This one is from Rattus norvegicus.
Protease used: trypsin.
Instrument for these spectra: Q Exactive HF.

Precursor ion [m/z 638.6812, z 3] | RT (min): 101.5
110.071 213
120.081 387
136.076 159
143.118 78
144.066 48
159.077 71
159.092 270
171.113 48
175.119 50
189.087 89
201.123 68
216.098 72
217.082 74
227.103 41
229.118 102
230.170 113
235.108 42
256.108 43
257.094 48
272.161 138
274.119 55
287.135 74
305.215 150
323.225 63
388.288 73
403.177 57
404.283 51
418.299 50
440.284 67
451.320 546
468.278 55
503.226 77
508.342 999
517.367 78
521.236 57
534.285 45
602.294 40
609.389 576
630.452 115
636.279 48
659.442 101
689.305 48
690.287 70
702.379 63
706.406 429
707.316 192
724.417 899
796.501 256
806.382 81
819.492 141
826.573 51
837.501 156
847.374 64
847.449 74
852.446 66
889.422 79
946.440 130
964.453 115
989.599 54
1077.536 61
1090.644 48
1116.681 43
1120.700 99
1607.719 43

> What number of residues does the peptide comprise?
It contains 15 residues.

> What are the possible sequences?
- WSFSQAVTGLIDTGK(+304.21) (0.99)

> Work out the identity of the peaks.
[(508.342, "y2"), (724.417, "y4"), (609.389, "y3"), (451.320, "y1"), (706.406, "y4-H2O"), (120.081, "Imm-F"), (159.092, "Imm-W"), (707.316, "b6"), (837.501, "y5"), (305.215, "cleaved tag"), (819.492, "y5-H2O"), (272.161, "AVT internal"), (946.440, "b9-H2O"), (964.453, "b9"), (229.118, "ID internal"), (189.087, "DT-CO internal"), (806.382, "b7"), (889.422, "b8-H2O"), (143.118, "AV-CO internal"), (217.082, "DT internal"), (287.135, "SQA internal"), (216.098, "SQ internal"), (159.077, "TG internal"), (690.287, "b6-NH3"), (201.123, "VT internal"), (1077.536, "b10"), (403.177, "b3-H2O"), (274.119, "b2"), (989.599, "y7-H2O"), (1090.644, "y8-H2O"), (689.305, "b6-H2O"), (171.113, "AV internal"), (636.279, "b5"), (256.108, "b2-H2O"), (235.108, "SF internal")]

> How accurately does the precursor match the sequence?
The calculated m/z comes out at 638.6812, for an error of -0.1 ppm.

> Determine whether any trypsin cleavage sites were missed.
Zero.

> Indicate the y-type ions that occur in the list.
y1, y2, y3, y4 and y5.